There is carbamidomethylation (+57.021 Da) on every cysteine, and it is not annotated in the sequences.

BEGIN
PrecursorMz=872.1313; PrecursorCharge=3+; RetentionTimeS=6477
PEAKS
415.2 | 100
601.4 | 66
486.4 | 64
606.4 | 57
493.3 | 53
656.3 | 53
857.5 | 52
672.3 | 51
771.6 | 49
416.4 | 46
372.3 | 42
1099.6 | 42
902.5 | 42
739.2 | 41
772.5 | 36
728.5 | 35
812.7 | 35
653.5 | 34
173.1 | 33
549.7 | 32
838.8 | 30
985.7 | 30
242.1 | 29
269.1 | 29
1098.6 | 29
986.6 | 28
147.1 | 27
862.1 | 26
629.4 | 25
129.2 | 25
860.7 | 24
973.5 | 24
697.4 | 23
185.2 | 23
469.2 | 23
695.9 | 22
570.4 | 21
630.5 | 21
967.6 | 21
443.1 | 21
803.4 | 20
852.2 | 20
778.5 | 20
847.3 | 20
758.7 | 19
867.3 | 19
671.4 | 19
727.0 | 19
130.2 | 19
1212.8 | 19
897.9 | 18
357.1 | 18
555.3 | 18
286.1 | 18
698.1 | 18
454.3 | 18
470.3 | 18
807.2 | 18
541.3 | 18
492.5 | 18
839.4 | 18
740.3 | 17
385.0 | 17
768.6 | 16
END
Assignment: TALQDAASVAGLLVTTEAMVADAPK[Carbamyl]K
Certainty: 90%
Calculated monoisotopic mass: 2613.3684 Da | Precursor error: +1.4 ppm | Explained intensity: 46%
Ions assigned:
* 129.2 = y1-18
* 147.1 = y1
* 173.1 = b2
* 286.1 = b3
* 415.2 = y3
* 486.4 = y4
* 601.4 = y5
* 606.4 = b13^2
* 656.3 = b14^2
* 671.4 = b7
* 672.3 = y6
* 697.4 = b15-18^2
* 771.6 = y7
* 812.7 = b17-18^2
* 838.8 = y25^3
* 839.4 = b9-18
* 857.5 = b9
* 902.5 = y8
* 967.6 = b11-18
* 973.5 = y9
* 985.7 = b11
* 1098.6 = b12
* 1212.8 = y24-18^2

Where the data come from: The biological source of the sample is Methylorubrum extorquens PA1. Proteolysis: trypsin. Acquired on Orbitrap Fusion with HCD. Fragment masses are of low resolution, good to about 0.5 m/z.